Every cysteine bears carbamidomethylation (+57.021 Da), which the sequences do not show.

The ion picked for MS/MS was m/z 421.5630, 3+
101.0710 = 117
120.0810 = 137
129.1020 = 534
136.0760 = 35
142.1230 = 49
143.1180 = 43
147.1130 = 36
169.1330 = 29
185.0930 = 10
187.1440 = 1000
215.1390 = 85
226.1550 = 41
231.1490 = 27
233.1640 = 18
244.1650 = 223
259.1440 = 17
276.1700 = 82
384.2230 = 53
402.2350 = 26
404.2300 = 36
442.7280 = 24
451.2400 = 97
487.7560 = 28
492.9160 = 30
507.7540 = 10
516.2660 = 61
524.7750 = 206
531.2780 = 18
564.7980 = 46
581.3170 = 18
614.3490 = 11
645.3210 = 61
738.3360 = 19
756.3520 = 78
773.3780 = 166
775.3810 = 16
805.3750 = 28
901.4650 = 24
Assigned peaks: y1 +K at 147.1130; y2 +P at 244.1650; y4 +GT at 402.2350; y5 +E at 531.2780; y6 +N at 645.3210; y7 +Q at 773.3780; y8++ +K at 451.2400; y9++ +F at 524.7750; y10++ +I at 581.3170; b2 +TI at 215.1390; y1-H2O at 129.1020; y2-H2O at 226.1550; y4-H2O at 384.2230; y7-NH3 at 756.3520; y8-NH3++ at 442.7280; y9-NH3++ at 516.2660; a2 at 187.1440; int. FK at 276.1700; int. FKQ at 404.2300; immonium Q at 101.0710; immonium F at 120.0810
ID: TIFKQNEGTPK
Estimated confidence: 99%
Also possible: -
Molecular formula: C56H91N15O18
Calculated mass: 1261.6667 Da
Share of listed intensity explained: 88%
Order not shown by the fragments: G8-T9

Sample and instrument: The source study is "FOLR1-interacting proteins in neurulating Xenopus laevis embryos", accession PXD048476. Organism(s): Xenopus laevis. For digestion, trypsin was used. These spectra were measured on Q Exactive.